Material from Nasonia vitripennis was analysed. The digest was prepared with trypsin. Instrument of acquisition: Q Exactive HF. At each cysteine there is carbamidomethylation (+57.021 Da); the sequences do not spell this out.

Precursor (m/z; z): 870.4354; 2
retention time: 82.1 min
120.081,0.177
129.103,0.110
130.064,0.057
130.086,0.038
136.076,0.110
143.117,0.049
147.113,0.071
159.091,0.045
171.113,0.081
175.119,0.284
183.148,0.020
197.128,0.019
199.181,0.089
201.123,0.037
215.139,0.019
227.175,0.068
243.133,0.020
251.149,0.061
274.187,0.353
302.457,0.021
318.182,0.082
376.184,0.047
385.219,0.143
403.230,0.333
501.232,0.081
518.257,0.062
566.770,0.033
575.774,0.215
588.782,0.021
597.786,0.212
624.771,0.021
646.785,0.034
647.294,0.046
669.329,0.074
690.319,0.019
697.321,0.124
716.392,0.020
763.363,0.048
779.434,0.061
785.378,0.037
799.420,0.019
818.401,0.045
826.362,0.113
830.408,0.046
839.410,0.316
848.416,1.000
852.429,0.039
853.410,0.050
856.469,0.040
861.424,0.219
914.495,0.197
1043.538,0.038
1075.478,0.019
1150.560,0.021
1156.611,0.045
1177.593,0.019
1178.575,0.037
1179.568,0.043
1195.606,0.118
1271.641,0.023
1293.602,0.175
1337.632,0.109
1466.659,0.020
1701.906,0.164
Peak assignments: 120.081: Imm-F | 143.117: a2 | 171.113: b2 | 175.119: y1 | 201.123: internal-TV | 215.139: internal-LE-CO | 243.133: internal-LE | 274.187: y2 | 318.182: b3 | 385.219: y3-H2O | 403.230: y3 | 501.232: y4-NH3 | 518.257: y4 | 646.785: y11-NH3++ | 697.321: b6 | 716.392: y6 | 785.378: y13++ | 799.420: y7-H2O | 826.362: b7 | 861.424: precursor-H2O++ | 914.495: y8 | 1043.538: y9 | 1156.611: y10 | 1337.632: b12 | 1466.659: b13
Best candidate: AVFIDLEPTVVDEVR, carrying a potassium ion in place of a proton (+37.956 Da) at an undetermined site 90%
Neutral mass: 1738.856 Da